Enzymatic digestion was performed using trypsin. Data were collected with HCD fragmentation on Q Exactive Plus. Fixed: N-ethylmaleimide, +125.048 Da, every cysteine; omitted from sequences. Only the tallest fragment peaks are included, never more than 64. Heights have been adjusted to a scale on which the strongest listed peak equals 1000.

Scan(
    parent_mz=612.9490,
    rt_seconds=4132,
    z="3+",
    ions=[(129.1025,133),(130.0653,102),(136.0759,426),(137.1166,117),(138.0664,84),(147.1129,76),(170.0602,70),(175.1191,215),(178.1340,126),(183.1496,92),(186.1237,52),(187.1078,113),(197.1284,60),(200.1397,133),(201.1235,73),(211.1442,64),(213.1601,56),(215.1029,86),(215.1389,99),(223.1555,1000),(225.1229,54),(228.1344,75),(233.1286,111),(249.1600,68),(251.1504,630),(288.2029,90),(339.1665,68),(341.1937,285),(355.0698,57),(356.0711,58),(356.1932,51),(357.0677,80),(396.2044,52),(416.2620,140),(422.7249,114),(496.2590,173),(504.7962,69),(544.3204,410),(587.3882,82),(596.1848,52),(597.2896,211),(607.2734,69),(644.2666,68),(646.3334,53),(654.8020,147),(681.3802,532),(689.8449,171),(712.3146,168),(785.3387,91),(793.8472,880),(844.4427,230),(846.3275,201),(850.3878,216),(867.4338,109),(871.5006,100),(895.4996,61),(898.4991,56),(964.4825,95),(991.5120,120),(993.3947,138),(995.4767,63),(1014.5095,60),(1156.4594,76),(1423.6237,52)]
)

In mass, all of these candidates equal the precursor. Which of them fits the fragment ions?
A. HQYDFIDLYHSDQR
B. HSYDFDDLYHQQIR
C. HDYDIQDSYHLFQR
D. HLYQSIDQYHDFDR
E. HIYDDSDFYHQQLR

(E)

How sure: 99%
Fragment annotation: 136.0759 (imm. Y) | 175.1191 (y1) | 223.1555 (a2) | 251.1504 (b2) | 288.2029 (y2) | 341.1937 (y5 2+) | 396.2044 (b3-H2O) | 416.2620 (y3) | 422.7249 (y6 2+) | 496.2590 (y7 2+) | 544.3204 (y4) | 597.2896 (y9 2+) | 607.2734 (prec-NH3 3+) | 644.2666 (b5) | 654.8020 (y10 2+) | 681.3802 (y5) | 712.3146 (y11 2+) | 785.3387 (y12-NH3 2+) | 793.8472 (y12 2+) | 844.4427 (y6) | 846.3275 (b7) | 850.3878 (y13 2+) | 991.5120 (y7) | 993.3947 (b8) | 1156.4594 (b9) | 1423.6237 (y11)